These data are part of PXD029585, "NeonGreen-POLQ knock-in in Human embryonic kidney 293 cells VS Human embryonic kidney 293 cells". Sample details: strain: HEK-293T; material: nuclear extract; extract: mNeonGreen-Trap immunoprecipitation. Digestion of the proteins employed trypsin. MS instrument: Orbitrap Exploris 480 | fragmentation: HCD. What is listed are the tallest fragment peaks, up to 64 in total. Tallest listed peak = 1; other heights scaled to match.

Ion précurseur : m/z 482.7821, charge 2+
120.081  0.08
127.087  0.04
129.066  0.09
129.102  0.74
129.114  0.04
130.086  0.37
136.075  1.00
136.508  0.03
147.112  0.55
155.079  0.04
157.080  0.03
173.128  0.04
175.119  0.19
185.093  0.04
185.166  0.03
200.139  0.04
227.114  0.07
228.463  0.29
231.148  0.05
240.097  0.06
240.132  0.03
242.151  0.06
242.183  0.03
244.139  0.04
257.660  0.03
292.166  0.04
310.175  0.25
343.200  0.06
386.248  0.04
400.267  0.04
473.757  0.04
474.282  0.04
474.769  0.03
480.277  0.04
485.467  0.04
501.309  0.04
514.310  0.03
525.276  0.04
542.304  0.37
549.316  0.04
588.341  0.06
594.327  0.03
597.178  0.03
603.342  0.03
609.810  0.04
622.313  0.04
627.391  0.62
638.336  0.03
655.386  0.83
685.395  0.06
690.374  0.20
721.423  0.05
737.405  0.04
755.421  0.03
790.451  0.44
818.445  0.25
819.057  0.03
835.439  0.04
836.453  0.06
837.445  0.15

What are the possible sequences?
SRGIAGLYK (0.98)

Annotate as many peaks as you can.
136.075: Y immonium; 655.386: b(7); 129.102: y(1)-H2O; 627.391: a(7); 147.112: y(1); 790.451: a(8); 542.304: b(6); 130.086: y(1)-NH3; 818.445: b(8); 310.175: y(2); 129.066: AG internal; 227.114: b(2)-NH3; 242.151: GIA internal; 721.423: y(7); 480.277: y(4); 292.166: y(2)-H2O; 129.114: R immonium; 244.139: b(2); 525.276: b(6)-NH3; 514.310: a(6)

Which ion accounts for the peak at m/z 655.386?
Ion b(7) is the peak at m/z 655.386: the first 7 residues (SRGIAGL), charge 1+.

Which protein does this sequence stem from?
Mitochondrial glutamate carrier 1 (SLC25A22, Q9H936), residues 180 to 188.

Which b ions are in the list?
b2, b6, b7 and b8.

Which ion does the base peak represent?
Assignment for m/z 136.075: Y immonium, i.e. the immonium ion of tyrosine.